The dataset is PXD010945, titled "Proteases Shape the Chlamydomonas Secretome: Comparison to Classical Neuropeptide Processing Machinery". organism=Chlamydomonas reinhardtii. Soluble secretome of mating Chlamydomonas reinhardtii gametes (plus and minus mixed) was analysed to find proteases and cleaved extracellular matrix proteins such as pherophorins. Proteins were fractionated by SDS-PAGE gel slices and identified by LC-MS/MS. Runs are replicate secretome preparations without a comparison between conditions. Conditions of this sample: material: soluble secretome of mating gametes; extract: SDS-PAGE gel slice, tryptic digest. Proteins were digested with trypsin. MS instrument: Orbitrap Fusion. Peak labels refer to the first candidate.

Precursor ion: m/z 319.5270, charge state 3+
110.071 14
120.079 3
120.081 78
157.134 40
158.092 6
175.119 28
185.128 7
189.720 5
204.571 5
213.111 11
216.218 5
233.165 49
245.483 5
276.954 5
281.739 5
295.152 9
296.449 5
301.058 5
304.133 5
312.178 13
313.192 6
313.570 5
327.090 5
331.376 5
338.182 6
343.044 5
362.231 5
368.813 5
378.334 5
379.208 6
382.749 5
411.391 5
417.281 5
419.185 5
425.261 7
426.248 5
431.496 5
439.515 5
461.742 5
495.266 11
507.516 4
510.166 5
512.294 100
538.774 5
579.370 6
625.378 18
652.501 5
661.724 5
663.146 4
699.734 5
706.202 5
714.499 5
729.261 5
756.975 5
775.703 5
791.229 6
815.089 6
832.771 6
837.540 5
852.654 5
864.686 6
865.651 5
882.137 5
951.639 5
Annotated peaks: 175.119 -> y1 +R; 312.178 -> y2 +H; 425.261 -> y3 +L; 512.294 -> y4 +S; 625.378 -> y5 +I; 313.192 -> y5++; 185.128 -> b2 +AL; 158.092 -> y1-NH3; 295.152 -> y2-NH3; 495.266 -> y4-NH3; 157.134 -> a2; 338.182 -> internal-SLH; 110.071 -> imm. H; 120.081 -> imm. F
Candidate sequences: {"ALFISLHR": "99%"}
Formula: C45H73N13O10; Calculated mass: 955.5603 Da; Precursor error: -1.2 ppm; Matched intensity: 53%; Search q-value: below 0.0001; From protein: histone deacetylase (CHLRE_11g467785v5, A0A2K3D807); Residues: 181-188; Organism: Chlamydomonas reinhardtii; Stretches of unproven order: A1-L2